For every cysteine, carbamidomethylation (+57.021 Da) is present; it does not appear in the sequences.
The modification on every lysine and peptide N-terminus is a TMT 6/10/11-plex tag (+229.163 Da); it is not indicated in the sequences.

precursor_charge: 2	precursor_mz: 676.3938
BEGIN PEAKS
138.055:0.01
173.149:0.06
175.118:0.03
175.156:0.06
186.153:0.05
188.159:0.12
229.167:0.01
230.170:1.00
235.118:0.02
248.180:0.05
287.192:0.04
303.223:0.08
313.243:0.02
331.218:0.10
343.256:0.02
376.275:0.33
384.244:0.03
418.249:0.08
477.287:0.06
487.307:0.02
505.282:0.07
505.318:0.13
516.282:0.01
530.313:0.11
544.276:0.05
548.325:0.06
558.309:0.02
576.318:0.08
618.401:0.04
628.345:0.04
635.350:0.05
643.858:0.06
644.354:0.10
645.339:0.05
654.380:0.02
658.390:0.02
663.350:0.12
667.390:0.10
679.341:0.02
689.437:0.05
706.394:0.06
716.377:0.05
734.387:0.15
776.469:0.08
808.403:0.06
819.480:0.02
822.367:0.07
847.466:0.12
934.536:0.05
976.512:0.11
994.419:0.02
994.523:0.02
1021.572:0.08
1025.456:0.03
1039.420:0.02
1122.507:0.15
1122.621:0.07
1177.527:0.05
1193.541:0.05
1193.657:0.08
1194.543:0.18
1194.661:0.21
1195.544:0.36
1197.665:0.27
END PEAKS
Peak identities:
m/z 376.275: y1 +K
m/z 505.318: y2 +E
m/z 618.401: y3 +L
m/z 689.437: y4 +A
m/z 776.469: y5 +S
m/z 934.536: y7 +SA
m/z 1021.572: y8 +S
m/z 331.218: b1 +T
m/z 418.249: b2 +S
m/z 505.282: b3 +S
m/z 576.318: b4 +A
m/z 663.350: b5 +S
m/z 734.387: b6 +A
m/z 847.466: b7 +L
m/z 976.512: b8 +E
m/z 487.307: y2-H2O
m/z 558.309: b4-H2O
m/z 645.339: b5-H2O
m/z 716.377: b6-H2O
m/z 303.223: a1
m/z 477.287: a3
m/z 548.325: a4
m/z 706.394: a6
m/z 819.480: a7
m/z 667.390: prec-H2O++
m/z 230.170: whole tag
Assignment: TSSASALEK (very high)
Modifications: only the fixed ones
Elemental formula: C52[13C]8H104N12[15N]2O20
Calculated monoisotopic mass: 1350.7760 Da
Precursor error: -2.2 ppm
Share of listed intensity explained: 54%
Cleavages seen: 8 of 8
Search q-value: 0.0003
Organism: Homo sapiens
Residues the ladder does not order: none

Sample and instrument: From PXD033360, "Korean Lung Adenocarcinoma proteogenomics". Taxon: Homo sapiens. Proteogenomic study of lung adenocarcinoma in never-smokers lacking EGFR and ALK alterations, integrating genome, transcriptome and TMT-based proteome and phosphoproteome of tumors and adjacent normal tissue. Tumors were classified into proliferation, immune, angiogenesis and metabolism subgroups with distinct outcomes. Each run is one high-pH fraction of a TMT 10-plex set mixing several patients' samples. Recorded for this sample: material: lung tissue; clinical group: never-smoker lung adenocarcinoma without EGFR or ALK alteration; extract: tryptic peptides, high-pH reversed-phase fraction, global proteome; fraction: 15. Proteolysis: trypsin. Peptides were fragmented with HCD and the spectra were recorded on Q Exactive.